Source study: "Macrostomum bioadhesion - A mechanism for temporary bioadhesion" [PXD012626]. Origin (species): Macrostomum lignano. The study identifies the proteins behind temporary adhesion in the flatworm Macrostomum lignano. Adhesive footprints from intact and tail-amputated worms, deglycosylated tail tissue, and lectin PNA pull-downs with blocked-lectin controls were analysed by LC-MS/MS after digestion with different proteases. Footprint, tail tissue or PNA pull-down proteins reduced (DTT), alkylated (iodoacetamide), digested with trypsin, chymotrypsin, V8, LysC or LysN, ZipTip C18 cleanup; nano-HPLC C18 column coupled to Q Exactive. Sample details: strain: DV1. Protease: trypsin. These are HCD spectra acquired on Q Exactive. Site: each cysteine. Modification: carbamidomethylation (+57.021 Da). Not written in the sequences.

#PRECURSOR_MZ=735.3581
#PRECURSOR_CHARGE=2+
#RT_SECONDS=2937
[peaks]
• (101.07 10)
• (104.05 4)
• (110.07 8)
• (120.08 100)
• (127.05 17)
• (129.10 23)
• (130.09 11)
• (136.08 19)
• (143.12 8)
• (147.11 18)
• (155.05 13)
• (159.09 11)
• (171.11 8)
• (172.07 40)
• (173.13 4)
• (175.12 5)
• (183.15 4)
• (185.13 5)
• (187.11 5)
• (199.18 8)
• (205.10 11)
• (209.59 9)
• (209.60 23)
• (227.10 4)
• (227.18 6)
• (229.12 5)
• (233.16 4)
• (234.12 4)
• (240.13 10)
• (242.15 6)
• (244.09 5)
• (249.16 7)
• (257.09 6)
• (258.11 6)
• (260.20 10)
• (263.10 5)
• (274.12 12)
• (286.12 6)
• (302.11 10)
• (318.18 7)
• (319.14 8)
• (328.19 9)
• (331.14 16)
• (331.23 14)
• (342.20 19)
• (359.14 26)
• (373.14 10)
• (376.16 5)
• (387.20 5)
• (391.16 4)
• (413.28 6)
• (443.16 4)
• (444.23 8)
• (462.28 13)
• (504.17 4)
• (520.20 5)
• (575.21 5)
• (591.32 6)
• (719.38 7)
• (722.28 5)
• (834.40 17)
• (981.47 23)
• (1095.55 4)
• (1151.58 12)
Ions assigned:
147.11  y1 +K
260.20  y2 +L
331.23  y3 +A
462.28  y4 +M
591.32  y5 +E
719.38  y6 +Q
834.40  y7 +D
981.47  y8 +F
1151.58  y10 +GL
172.07  b2 +GN
319.14  b3 +F
376.16  b4 +G
129.10  y1-H2O
130.09  y1-NH3
155.05  b2-NH3
302.11  b3-NH3
359.14  b4-NH3
143.12  GL-CO internal
171.11  GL internal
185.13  AL internal
205.10  FG internal
244.09  DQ internal
258.11  QE internal
263.10  FD internal
318.18  FGL internal
373.14  DQE internal
391.16  FDQ internal
504.17  DQEM internal
520.20  FDQE internal
101.07  Imm-Q
104.05  Imm-M
120.08  Imm-F
Leading candidate: GNFGLFDQEMALK
Confidence: very high, 99%
Modified residues: none
Elemental formula: C66H100N16O20S
Monoisotopic mass: 1468.7021 Da
Mass error: -0.3 ppm
Explained intensity: 63%
Residues whose order the peaks leave open: G1-N2